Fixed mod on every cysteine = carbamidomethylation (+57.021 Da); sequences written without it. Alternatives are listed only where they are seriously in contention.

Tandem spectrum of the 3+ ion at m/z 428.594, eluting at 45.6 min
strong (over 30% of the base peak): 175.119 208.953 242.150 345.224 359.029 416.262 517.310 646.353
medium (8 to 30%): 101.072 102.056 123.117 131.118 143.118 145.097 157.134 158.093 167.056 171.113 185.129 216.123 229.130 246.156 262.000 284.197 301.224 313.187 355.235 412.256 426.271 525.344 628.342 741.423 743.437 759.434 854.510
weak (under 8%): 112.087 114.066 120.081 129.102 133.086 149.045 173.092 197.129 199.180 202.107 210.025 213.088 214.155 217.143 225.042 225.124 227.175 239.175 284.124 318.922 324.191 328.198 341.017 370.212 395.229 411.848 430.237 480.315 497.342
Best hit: VALQLLETAVAR (prob. 0.99)
Modified residues: none; Calculated mass: 1282.7609 Da; Explained intensity: 62%; Bonds covered: 10 of 11; Source protein: Dynein axonemal heavy chain 10 (DNAH10, Q8IVF4); Order not shown by the fragments: V1-A2
Peak identities: 175.12 (y1), 246.16 (y2), 345.22 (y3), 416.26 (y4), 517.31 (y5), 646.35 (y6), 759.43 (y7), 171.11 (b2), 284.20 (b3), 412.26 (b4), 525.34 (b5), 158.09 (y1-NH3), 229.13 (y2-NH3), 328.20 (y3-NH3), 628.34 (y6-H2O), 741.42 (y7-H2O), 854.51 (y8-H2O), 395.23 (b4-NH3), 143.12 (a2), 497.34 (a5), 145.10 (internal-TA-CO), 157.13 (internal-AL-CO), 173.09 (internal-TA), 185.13 (internal-AL), 199.18 (internal-LL-CO), 214.16 (internal-LQ-CO), 227.18 (internal-LL), 242.15 (internal-LQ), 313.19 (internal-ALQ), 355.24 (internal-LQL), 426.27 (internal-ALQL), 101.07 (Imm-Q), 102.06 (Imm-E), 112.09 (Imm-R-NH3)

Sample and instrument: Sample species: Homo sapiens. Experimental condition: material: ejaculated spermatozoa. The protease here was trypsin. Fragmentation type: HCD.